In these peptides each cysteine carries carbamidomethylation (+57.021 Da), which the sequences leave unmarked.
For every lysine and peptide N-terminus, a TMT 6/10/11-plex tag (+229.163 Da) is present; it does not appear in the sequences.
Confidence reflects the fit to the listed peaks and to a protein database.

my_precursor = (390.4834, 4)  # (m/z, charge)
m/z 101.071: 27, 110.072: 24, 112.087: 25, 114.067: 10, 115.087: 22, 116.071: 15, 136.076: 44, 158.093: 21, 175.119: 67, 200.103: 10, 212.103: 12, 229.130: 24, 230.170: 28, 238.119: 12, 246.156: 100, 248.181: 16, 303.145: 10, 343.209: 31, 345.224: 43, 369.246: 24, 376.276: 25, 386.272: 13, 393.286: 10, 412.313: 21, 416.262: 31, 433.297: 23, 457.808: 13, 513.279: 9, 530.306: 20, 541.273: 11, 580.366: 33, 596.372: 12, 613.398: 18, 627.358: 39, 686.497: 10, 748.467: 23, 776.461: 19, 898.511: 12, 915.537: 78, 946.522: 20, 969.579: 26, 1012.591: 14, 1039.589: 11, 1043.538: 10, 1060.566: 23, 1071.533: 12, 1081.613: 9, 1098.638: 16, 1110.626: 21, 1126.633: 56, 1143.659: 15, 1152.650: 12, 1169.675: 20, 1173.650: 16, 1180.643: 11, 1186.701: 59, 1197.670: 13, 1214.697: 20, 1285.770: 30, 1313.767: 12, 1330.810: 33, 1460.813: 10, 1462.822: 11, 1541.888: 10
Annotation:
mz,ion
175.119,y1 +R
246.156,y2 +A
345.224,y3 +V
416.262,y4 +A
530.306,y5 +N
627.358,y6 +P
946.522,y8 +YR
1060.566,y9 +N
1173.650,y10 +L
386.272,b1 +R
613.398,b3 +LN
776.461,b4 +Y
1143.659,b7 +RPN
1214.697,b8 +A
1313.767,b9 +V
158.093,y1-NH3
229.130,y2-NH3
513.279,y5-NH3
1043.538,y9-NH3
596.372,b3-NH3
915.537,b5-NH3
1012.591,b6-NH3
1126.633,b7-NH3
1197.670,b8-NH3
748.467,a4
1186.701,a8
1285.770,a9
212.103,internal PN
112.087,Imm-R-NH3
136.076,Imm-Y
230.170,tag ion
First choice: RLNYRPNAVAR
Probability correct: 99%
Not ruled out: -
Mods: only the fixed ones | Elemental formula: C65[13C]4H116N23[15N]O17 | Monoisotopic mass: 1557.9055 Da | Share of listed intensity explained: 62% | Backbone bonds with an ion: 10 of 10 | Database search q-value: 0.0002 | Protein's organism: Staphylococcus aureus | Measured neutral mass: 1557.904 Da | Order not shown by the fragments: none

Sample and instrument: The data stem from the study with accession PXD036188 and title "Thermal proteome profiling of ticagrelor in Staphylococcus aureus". The sample is from Staphylococcus aureus. Digestion was done with trypsin. Run on Q Exactive.